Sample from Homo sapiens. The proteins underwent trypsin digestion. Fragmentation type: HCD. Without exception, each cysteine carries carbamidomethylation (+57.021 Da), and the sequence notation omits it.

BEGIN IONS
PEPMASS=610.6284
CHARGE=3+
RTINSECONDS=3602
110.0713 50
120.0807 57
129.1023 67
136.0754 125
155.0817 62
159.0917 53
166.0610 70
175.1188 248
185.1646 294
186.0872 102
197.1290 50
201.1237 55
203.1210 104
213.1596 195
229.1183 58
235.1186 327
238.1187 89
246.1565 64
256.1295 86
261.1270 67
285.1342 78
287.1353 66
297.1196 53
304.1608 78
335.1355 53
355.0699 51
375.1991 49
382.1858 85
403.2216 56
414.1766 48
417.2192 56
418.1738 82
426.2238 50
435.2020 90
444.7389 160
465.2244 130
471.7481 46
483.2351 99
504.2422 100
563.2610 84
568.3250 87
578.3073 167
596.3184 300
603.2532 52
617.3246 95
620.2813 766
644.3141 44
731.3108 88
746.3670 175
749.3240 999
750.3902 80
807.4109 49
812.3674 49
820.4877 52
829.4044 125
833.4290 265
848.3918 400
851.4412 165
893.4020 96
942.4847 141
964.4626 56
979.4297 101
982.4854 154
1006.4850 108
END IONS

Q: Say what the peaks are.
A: 110.0713 [imm(H)] | 120.0807 [imm(F)] | 155.0817 [int(PG)] | 175.1188 [y1] | 186.0872 [int(GQ)] | 201.1237 [int(VE-CO)] | 229.1183 [int(VE)] | 235.1186 [b2] | 238.1187 [int(PGT-H2O)] | 256.1295 [int(PGT)] | 285.1342 [int(HF)] | 287.1353 [y2-NH3] | 304.1608 [y2] | 382.1858 [b3] | 417.2192 [b8-H2O 2+] | 418.1738 [y3-NH3] | 426.2238 [b8 2+] | 435.2020 [y3] | 465.2244 [b4-H2O] | 483.2351 [b4] | 563.2610 [y4] | 568.3250 [a5] | 578.3073 [b5-H2O] | 596.3184 [b5] | 603.2532 [y5-NH3] | 620.2813 [y5] | 731.3108 [y6-H2O] | 749.3240 [y6] | 750.3902 [b7] | 833.4290 [b8-H2O] | 848.3918 [y7] | 851.4412 [b8] | 964.4626 [b9-H2O] | 979.4297 [y8] | 982.4854 [b9]

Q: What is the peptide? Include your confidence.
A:
* PHFTLPGTMVEGQMER [99%]